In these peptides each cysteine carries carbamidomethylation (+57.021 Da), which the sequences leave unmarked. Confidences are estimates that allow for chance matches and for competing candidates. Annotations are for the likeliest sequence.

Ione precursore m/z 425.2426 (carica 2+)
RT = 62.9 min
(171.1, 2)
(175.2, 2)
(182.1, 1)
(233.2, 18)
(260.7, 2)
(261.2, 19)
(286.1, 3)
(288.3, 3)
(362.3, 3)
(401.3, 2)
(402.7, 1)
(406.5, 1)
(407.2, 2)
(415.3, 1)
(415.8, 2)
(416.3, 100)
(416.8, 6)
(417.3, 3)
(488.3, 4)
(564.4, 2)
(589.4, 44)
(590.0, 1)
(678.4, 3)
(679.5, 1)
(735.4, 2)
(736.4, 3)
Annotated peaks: 416.3 is prec-H2O^2, 589.4 is y5, 261.2 is b2, 233.2 is a2, 488.3 is y4, 362.3 is b3, 288.3 is y2, 417.3 is y3, 286.1 is y5-H2O^2, 736.4 is y6, 175.2 is y1
Possible peptides: {"LFTAELR": "high"}
Intensity explained: 87%
Backbone bonds with an ion: 6 of 6
Measured neutral mass: 848.471 Da
Order not shown by the fragments: none

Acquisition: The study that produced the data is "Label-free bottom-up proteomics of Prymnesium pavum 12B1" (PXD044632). The sample was taken from Prymnesium parvum. Experimental condition: strain: 12B1; material: lyophilized cell pellet; extract: tryptic peptides (urea/SDS lysate). Protease for the digest: trypsin. Spectra from Orbitrap Fusion, fragmentation method CID. MS2 resolution: low (0.5 m/z tolerance).